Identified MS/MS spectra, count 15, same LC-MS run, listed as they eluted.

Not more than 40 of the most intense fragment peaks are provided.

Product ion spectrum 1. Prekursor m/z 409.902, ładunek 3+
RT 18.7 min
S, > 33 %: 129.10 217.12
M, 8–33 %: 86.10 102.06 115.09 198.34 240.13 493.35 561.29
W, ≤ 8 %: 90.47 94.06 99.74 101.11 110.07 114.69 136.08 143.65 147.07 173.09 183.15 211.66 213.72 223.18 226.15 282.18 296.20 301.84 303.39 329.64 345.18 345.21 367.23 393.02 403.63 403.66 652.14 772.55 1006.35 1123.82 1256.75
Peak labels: [(217.12, "y2"), (345.21, "y3"), (561.29, "y5"), (129.10, "b2++"), (102.06, "y1-H2O"), (101.11, "a1"), (226.15, "KP internal"), (282.18, "PLA internal"), (345.18, "SEK internal"), (86.10, "imm. L/I")]
Call: KKPLAESEKPT
How sure: 0.90
Modifications: none
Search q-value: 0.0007
Observed mass: 1226.684 Da

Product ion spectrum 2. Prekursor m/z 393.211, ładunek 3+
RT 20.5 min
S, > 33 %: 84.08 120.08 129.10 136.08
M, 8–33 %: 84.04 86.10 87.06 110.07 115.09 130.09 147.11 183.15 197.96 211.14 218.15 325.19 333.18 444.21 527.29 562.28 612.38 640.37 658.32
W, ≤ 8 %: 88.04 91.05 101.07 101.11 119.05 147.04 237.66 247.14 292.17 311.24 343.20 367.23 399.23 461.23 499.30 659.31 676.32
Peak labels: [(147.11, "y1"), (218.15, "y2"), (333.18, "y3"), (461.23, "y4"), (562.28, "y5"), (676.32, "y6"), (292.17, "b2"), (129.10, "y1-H2O"), (130.09, "y1-NH3"), (444.21, "y4-NH3"), (658.32, "y6-H2O"), (325.19, "PIN internal"), (84.04, "imm. Q-NH3"), (84.08, "imm. K-NH3"), (86.10, "imm. L/I"), (87.06, "imm. N"), (88.04, "imm. D"), (101.07, "imm. Q"), (101.11, "imm. K"), (136.08, "imm. Y")]
Call: YKPINTQDAK
How sure: 0.99
Modifications: none
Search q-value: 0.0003
Observed mass: 1176.611 Da

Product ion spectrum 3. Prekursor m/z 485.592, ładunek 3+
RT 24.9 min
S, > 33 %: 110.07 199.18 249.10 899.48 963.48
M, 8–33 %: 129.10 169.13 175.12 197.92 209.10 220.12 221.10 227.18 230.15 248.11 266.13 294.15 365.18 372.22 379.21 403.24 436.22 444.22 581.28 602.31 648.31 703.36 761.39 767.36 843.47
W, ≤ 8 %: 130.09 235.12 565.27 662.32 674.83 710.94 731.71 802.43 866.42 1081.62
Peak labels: [(294.15, "y2"), (365.18, "y3"), (436.22, "y4"), (565.27, "y5"), (767.36, "y7"), (866.42, "y8"), (963.48, "y9"), (227.18, "b2"), (129.10, "y1-H2O"), (130.09, "y1-NH3"), (230.15, "y2-CH4SO"), (372.22, "y4-CH4SO"), (602.31, "y6-CH4SO"), (703.36, "y7-CH4SO"), (802.43, "y8-CH4SO"), (899.48, "y9-CH4SO"), (199.18, "a2"), (379.21, "IQH internal"), (110.07, "imm. H")]
Call: IIQHPVTTEAAM(+15.99)K
How sure: 0.99
Modifications: oxidation on M12
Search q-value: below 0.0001
Observed mass: 1453.754 Da

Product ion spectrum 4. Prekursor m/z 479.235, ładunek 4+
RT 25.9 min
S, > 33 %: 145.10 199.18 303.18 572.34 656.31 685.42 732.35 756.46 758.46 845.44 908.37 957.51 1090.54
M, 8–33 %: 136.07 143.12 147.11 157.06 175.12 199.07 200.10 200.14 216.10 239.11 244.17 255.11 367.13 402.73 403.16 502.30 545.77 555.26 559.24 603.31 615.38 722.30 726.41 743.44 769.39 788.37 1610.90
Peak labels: [(175.12, "y1"), (303.18, "y2"), (555.26, "y4"), (656.31, "y5"), (769.39, "y6"), (1090.54, "y9"), (545.77, "y9++")]
Call: (+42.01)-STNITHQPSHITHDQR
How sure: 0.90
Modifications: acetylation on the N-terminus
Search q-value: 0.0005
Observed mass: 1912.911 Da

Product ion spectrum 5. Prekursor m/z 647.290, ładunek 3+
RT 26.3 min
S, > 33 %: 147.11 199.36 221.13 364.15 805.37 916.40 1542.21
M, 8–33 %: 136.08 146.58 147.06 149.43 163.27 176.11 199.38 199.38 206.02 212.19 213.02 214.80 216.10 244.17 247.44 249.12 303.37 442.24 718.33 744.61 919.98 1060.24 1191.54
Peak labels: [(147.11, "y1"), (244.17, "y2"), (718.33, "y7"), (805.37, "y8"), (249.12, "b2"), (364.15, "b3"), (916.40, "y9-NH3"), (221.13, "a2")]
Call: FTDVTNNSQQSSGDTNPK
How sure: 0.90
Modifications: none
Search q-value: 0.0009
Observed mass: 1938.848 Da

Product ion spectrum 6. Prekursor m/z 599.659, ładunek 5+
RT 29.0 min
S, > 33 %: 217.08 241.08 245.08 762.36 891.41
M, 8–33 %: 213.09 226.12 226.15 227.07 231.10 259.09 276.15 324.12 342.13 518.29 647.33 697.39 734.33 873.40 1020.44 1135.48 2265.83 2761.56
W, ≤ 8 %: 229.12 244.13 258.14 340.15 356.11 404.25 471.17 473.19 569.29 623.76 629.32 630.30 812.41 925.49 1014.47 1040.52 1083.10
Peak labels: [(276.15, "y2"), (404.25, "y3"), (518.29, "y4"), (647.33, "y5"), (762.36, "y6"), (891.41, "y7"), (1020.44, "y8"), (1135.48, "y9"), (231.10, "b2"), (258.14, "y2-H2O"), (629.32, "y5-H2O"), (873.40, "y7-H2O"), (623.76, "y10-H2O++"), (213.09, "b2-H2O"), (342.13, "b3-H2O"), (471.17, "b4-H2O"), (217.08, "ES internal"), (226.15, "KP internal"), (227.07, "ED-H2O internal"), (229.12, "VE internal"), (241.08, "EE-H2O internal"), (244.13, "DK internal"), (245.08, "ED internal"), (259.09, "EE internal"), (473.19, "EDLD internal"), (569.29, "PKVED internal")]
Call: ETEESDDKPKVEDLDEDEEDENKEK
How sure: 0.90
Modifications: none
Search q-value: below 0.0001
Observed mass: 2993.259 Da

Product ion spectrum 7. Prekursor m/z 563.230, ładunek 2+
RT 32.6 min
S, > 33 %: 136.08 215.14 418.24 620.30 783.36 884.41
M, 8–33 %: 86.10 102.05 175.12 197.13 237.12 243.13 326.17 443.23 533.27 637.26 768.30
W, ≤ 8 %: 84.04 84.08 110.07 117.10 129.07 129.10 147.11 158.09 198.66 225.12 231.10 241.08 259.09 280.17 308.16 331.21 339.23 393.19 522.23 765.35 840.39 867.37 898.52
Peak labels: [(175.12, "y1"), (393.19, "y3"), (522.23, "y4"), (637.26, "y5"), (768.30, "y6"), (867.37, "y7"), (259.09, "b2"), (158.09, "y1-NH3"), (241.08, "b2-H2O"), (102.05, "a1"), (231.10, "a2"), (84.04, "imm. E-H2O")]
Call: EEVMDESMR
How sure: 0.90
Modifications: none
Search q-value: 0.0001
Observed mass: 1124.445 Da
Likely co-fragmented peptide: ELTYSDSGVR (2+), giving b2 243.13, y3 331.21, y4 418.24, y5 533.27, y6 620.30, y7 783.36, y8 884.41

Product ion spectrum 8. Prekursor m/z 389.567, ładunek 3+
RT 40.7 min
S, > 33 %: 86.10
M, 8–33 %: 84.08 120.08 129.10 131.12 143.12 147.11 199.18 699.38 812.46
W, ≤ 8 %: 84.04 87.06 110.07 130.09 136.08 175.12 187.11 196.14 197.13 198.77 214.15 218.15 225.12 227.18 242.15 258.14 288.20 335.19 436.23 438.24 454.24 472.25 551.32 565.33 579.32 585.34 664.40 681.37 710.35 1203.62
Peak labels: [(147.11, "y1"), (335.19, "y3"), (472.25, "y4"), (585.34, "y5"), (699.38, "y6"), (812.46, "y7"), (242.15, "b2"), (129.10, "y1-H2O"), (130.09, "y1-NH3"), (454.24, "y4-H2O"), (681.37, "y6-H2O"), (225.12, "b2-NH3"), (565.33, "b5-NH3"), (214.15, "a2"), (199.18, "IL-CO internal"), (227.18, "IL internal"), (84.04, "imm. Q-NH3"), (84.08, "imm. K-NH3"), (86.10, "imm. L/I"), (87.06, "imm. N"), (110.07, "imm. H")]
Call: LQILNIHTSK
How sure: 0.99
Modifications: none
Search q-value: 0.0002
Observed mass: 1165.679 Da

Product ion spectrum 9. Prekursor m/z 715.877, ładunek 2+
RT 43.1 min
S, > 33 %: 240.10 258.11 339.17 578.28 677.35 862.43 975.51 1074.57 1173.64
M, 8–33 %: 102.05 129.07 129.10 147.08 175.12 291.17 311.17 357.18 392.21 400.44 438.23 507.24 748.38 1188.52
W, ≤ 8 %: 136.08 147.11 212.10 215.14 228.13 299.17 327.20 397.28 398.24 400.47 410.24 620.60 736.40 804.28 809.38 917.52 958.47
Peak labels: [(147.11, "y1"), (291.17, "y3"), (392.21, "y4"), (507.24, "y5"), (578.28, "y6"), (677.35, "y7"), (748.38, "y8"), (862.43, "y9"), (975.51, "y10"), (1074.57, "y11"), (1173.64, "y12"), (258.11, "b2"), (357.18, "b3"), (129.10, "y1-H2O"), (958.47, "y10-NH3"), (240.10, "b2-H2O"), (339.17, "b3-H2O"), (438.23, "b4-H2O"), (736.40, "b7-H2O"), (102.05, "a1"), (228.13, "QV internal"), (299.17, "LNA internal"), (327.20, "QVV internal"), (398.24, "VLNA internal")]
Call: EQVVLNAVADTSGK
How sure: 0.99
Modifications: none
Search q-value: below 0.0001
Observed mass: 1429.739 Da

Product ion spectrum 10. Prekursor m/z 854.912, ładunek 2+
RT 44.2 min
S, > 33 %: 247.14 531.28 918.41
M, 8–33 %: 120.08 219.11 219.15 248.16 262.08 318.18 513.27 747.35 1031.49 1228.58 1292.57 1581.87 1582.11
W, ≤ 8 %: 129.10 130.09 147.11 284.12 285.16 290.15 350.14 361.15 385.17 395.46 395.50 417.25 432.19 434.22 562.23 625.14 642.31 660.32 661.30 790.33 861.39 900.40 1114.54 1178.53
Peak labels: [(147.11, "y1"), (248.16, "y2"), (434.22, "y4"), (531.28, "y5"), (660.32, "y6"), (747.35, "y7"), (861.39, "y8"), (918.41, "y9"), (1031.49, "y10"), (1292.57, "y12"), (247.14, "b2"), (318.18, "b3"), (417.25, "b4"), (129.10, "y1-H2O"), (130.09, "y1-NH3"), (513.27, "y5-H2O"), (642.31, "y6-H2O"), (900.40, "y9-H2O"), (1114.54, "y11-CH4SO"), (1228.58, "y12-CH4SO"), (661.30, "b6-NH3"), (219.15, "a2"), (219.11, "FA internal"), (262.08, "NM(+15.99) internal"), (284.12, "EPG internal"), (285.16, "AVN internal"), (361.15, "VNM(+15.99) internal"), (385.17, "PGET internal"), (432.19, "AVNM(+15.99) internal"), (120.08, "imm. F")]
Call: VFAVNM(+15.99)IGNSEPGETK
How sure: 0.99
Modifications: oxidation on M6
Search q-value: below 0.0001
Observed mass: 1707.809 Da

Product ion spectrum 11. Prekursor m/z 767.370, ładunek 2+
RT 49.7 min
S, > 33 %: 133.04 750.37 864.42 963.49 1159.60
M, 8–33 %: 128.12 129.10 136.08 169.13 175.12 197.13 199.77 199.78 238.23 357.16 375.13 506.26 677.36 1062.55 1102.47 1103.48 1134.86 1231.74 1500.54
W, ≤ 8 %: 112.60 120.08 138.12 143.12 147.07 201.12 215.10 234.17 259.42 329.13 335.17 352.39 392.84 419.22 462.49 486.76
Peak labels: [(419.22, "y4"), (506.26, "y5"), (750.37, "y7"), (864.42, "y8"), (963.49, "y9"), (1062.55, "y10"), (1159.60, "y11"), (215.10, "b2"), (375.13, "b3"), (129.10, "y1-H2O"), (169.13, "PV-CO internal"), (197.13, "PV internal"), (357.16, "C(+57.02)PV internal"), (120.08, "imm. F"), (133.04, "imm. C(cam)")]
Call: VDC(+57.02)PVVNPFSSGQK
How sure: 0.99
Modifications: carbamidomethylation on C3
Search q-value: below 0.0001
Observed mass: 1532.725 Da

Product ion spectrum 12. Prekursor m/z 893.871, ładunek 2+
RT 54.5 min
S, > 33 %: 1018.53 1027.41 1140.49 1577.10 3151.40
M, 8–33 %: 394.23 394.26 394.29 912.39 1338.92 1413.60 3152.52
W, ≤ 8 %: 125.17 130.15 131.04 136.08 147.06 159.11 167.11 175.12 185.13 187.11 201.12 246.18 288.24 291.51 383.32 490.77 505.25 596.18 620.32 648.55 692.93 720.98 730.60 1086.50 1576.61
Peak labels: [(175.12, "y1"), (505.25, "y4"), (912.39, "y7"), (1027.41, "y8"), (1140.49, "y9"), (1413.60, "y11"), (136.08, "imm. Y")]
Call: GNSDC(+57.02)LLDYDEGIC(+57.02)R
How sure: 0.90
Modifications: carbamidomethylation on C5 and carbamidomethylation on C14
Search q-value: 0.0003
Observed mass: 1785.727 Da

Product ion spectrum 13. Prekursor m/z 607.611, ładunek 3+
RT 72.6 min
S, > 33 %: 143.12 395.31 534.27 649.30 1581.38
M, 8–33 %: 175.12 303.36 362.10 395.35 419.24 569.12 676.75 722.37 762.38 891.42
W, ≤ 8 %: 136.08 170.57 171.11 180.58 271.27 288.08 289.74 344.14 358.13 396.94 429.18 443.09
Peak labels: [(175.12, "y1"), (419.24, "y3"), (534.27, "y4"), (649.30, "y5"), (762.38, "y6"), (891.42, "y7"), (171.11, "b2"), (143.12, "a2"), (288.08, "GDD internal"), (344.14, "DDL internal"), (362.10, "DDM internal")]
Call: GLGDDLTEEEIDDMIR
How sure: 0.90
Modifications: none
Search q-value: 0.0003
Observed mass: 1819.811 Da

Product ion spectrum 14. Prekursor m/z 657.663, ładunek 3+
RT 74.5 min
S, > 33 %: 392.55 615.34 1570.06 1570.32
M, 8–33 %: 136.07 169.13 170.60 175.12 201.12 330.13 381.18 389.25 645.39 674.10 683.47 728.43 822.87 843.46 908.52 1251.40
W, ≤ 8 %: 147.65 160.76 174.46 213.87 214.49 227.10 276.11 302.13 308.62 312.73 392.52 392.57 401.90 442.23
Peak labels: [(175.12, "y1"), (389.25, "y3"), (615.34, "y5"), (728.43, "y6"), (843.46, "y7"), (330.13, "b3"), (302.13, "a3")]
Call: DDVLC(+57.02)PVSEIDIPETLR
How sure: 0.90
Modifications: carbamidomethylation on C5
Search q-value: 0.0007
Observed mass: 1969.967 Da

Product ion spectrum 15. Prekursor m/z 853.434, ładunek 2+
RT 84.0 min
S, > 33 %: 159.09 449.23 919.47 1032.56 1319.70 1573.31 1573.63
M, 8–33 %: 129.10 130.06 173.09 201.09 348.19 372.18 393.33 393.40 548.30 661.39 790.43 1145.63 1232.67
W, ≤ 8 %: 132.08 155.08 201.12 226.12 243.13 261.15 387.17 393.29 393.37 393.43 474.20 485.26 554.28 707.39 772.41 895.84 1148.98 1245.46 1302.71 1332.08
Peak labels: [(261.15, "y2"), (348.19, "y3"), (449.23, "y4"), (548.30, "y5"), (661.39, "y6"), (790.43, "y7"), (919.47, "y8"), (1032.56, "y9"), (1145.63, "y10"), (1232.67, "y11"), (1319.70, "y12"), (201.09, "b2"), (387.17, "b3"), (474.20, "b4"), (129.10, "y1-H2O"), (772.41, "y7-H2O"), (173.09, "a2"), (201.12, "SL internal"), (243.13, "LE internal"), (372.18, "LEE internal"), (485.26, "LLEE internal"), (159.09, "imm. W")]
Call: AEWSSLLEELVTSNK
How sure: 0.99
Modifications: none
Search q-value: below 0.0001
Observed mass: 1704.853 Da

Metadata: Source organism: Schistosoma mansoni. Reanalysis of shotgun proteomics data from dissected esophageal fragments of adult Schistosoma mansoni worms, aimed at characterising esophageal gland proteins (such as MEG proteins) as potential vaccine antigens. The original design compared esophageal fragments with the posterior male body as a reference proteome. Sample conditions: material: esophageal fragment of adult worm; time: adult, 45 days after mouse infection. Digestion: trypsin. These spectra were measured on Q Exactive HF.